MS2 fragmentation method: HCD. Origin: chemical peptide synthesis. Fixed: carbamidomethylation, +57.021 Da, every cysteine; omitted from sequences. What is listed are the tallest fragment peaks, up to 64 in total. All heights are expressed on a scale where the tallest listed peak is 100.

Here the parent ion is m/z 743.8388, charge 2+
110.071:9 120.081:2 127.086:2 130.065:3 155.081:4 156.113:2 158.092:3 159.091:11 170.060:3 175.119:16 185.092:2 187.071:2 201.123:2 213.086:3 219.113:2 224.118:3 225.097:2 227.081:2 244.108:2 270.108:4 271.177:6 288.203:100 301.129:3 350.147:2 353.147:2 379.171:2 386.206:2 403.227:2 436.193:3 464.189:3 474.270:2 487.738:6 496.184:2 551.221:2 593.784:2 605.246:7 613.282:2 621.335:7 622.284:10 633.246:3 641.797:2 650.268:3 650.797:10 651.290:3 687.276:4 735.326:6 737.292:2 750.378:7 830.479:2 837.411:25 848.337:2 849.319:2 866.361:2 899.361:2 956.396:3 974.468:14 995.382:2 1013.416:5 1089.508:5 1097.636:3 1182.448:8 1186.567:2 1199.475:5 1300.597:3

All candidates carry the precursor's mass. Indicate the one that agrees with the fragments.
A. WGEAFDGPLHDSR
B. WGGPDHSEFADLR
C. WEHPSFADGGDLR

B fits best. In terms of matched b and y ions, the counts are 5 for A, 19 for B and 6 for C.

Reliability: secure, 99%
Identified fragments:
  110.071 imm. H
  120.081 imm. F
  127.086 internal GP-CO
  155.081 internal GP
  158.092 y1-NH3
  159.091 imm. W
  175.119 y1
  185.092 internal PD-CO
  187.071 internal AD
  213.086 internal PD
  219.113 internal FA
  225.097 internal HS
  244.108 b2
  270.108 internal GPD
  271.177 y2-NH3
  288.203 y2
  301.129 b3
  350.147 internal PDH
  386.206 y3-NH3
  403.227 y3
  474.270 y4
  487.738 y8²⁺
  593.784 y10²⁺
  613.282 y11-H2O²⁺
  621.335 y5
  622.284 y11²⁺
  641.797 y12-H2O²⁺
  650.268 b6
  650.797 y12²⁺
  735.326 parent-NH3²⁺
  737.292 b7
  750.378 y6
  837.411 y7
  848.337 b8-H2O
  974.468 y8
  1013.416 b9
  1199.475 b11
  1300.597 y12